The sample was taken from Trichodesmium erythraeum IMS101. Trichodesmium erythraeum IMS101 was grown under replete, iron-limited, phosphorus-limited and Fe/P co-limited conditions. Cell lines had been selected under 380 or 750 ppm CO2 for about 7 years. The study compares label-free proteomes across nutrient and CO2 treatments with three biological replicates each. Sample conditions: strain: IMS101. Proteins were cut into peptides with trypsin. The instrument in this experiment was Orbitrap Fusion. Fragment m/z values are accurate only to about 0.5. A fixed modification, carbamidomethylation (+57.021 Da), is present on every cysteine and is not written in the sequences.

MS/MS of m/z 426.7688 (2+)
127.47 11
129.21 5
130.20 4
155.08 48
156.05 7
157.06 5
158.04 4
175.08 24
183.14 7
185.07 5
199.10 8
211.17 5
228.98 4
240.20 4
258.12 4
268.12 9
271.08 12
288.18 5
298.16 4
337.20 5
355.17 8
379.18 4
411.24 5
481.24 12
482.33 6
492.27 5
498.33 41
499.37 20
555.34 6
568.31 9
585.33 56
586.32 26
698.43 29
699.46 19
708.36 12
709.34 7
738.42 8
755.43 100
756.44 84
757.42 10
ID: PGLSPILR
How sure: 99%
Modifications: none | Molecular formula: C39H69N11O10 | Precursor error: +0.2 ppm | Explained intensity: 61% | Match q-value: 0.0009 | Neutral mass: 851.523 Da
Fragment ions:
y7: 755.43
y5: 585.33
b2: 155.08
y4: 498.33
y6: 698.43
y5 isotope: 586.32
y1: 175.08
y4-NH3: 481.24
y2-NH3: 271.08
b3: 268.12
y5-NH3: 568.31
b4: 355.17
y7-NH3: 738.42
b4-H2O: 337.20
y2: 288.18
a3: 240.20